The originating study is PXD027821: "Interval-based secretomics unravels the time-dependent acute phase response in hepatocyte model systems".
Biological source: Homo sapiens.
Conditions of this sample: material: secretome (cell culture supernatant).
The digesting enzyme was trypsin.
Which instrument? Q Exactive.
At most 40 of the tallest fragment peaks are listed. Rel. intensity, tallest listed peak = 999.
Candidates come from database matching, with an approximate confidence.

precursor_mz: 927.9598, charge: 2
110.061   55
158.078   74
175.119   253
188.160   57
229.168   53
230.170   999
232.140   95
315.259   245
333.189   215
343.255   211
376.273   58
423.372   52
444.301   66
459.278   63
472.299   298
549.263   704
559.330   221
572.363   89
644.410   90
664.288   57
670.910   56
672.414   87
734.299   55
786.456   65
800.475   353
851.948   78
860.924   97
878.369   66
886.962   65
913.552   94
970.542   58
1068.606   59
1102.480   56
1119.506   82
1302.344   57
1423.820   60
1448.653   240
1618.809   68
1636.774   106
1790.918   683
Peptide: (tmt)-IESIQLM(ox)MDSETGR - 0.60; else (tmt)-IESIQLMM(ox)DSETGR - 0.35
Positional isomers that this scan does not fully resolve.
Taxon: Homo sapiens
Interpreted peaks under the best match:
110.061   55 <unassigned>
158.078   74 <unassigned>
175.119   253 <y1>
188.160   57 <unassigned>
229.168   53 <unassigned>
230.170   999 <tag ion>
232.140   95 <y2>
315.259   245 <a1>
333.189   215 <y3>
343.255   211 <b1>
376.273   58 <unassigned>
423.372   52 <unassigned>
444.301   66 <a2>
459.278   63 <unassigned>
472.299   298 <b2>
549.263   704 <y5>
559.330   221 <b3>
572.363   89 <unassigned>
644.410   90 <unassigned>
664.288   57 <y6>
670.910   56 <unassigned>
672.414   87 <b4>
734.299   55 <unassigned>
786.456   65 <unassigned>
800.475   353 <b5>
851.948   78 <unassigned>
860.924   97 <unassigned>
878.369   66 <y8-CH4SO>
886.962   65 <unassigned>
913.552   94 <b6>
970.542   58 <unassigned>
1068.606   59 <unassigned>
1102.480   56 <unassigned>
1119.506   82 <y10-CH4SO>
1302.344   57 <unassigned>
1423.820   60 <unassigned>
1448.653   240 <unassigned>
1618.809   68 <unassigned>
1636.774   106 <unassigned>
1790.918   683 <unassigned>